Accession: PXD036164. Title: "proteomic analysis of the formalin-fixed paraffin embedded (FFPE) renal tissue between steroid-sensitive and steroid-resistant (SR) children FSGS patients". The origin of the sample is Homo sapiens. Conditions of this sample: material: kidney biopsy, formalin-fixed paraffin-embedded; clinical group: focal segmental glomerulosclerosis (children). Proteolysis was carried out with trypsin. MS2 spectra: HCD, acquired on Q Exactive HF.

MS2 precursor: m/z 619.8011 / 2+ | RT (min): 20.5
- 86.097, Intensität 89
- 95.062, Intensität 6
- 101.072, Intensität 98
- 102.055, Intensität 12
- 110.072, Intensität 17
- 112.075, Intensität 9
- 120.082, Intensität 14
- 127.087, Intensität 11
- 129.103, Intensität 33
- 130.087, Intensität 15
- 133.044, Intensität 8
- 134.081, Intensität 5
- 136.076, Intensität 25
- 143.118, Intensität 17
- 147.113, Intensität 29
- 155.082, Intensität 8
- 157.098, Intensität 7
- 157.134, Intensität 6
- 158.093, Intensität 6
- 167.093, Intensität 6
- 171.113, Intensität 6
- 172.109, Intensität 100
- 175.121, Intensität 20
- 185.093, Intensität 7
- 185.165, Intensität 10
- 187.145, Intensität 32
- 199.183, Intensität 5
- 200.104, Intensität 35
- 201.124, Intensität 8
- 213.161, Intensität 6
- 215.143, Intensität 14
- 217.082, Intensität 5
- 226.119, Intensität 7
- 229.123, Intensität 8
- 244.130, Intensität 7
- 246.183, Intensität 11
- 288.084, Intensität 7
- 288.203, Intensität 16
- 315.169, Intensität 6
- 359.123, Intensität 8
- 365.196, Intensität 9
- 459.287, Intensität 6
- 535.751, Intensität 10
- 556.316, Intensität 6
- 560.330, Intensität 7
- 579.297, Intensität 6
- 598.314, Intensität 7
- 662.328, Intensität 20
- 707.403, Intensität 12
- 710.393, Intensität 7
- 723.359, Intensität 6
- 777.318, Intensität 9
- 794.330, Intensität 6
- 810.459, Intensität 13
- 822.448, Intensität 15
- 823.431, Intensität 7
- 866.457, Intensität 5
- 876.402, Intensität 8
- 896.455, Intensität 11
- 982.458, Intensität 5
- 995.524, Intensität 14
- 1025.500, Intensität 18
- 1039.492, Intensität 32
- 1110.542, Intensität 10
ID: [+57.0215]-AAGC[+57.0215]DFTNVVK
ID confidence: 80%
Observed mass: 1237.588 Da
Peak labels: 172.109 is a2+; 101.072 is a1+; 200.104 is b2+; 129.103 is y1-H2O+; 1039.492 is y9+; 147.113 is y1+; 822.448 is y7+; 130.087 is y1-NH3+; 120.082 is imm. F; 707.403 is y6+; 246.183 is y2+; 1110.542 is y10+; 133.044 is imm. C(cam); 560.330 is y5+; 459.287 is y4+; 315.169 is internal TNV; 982.458 is y8+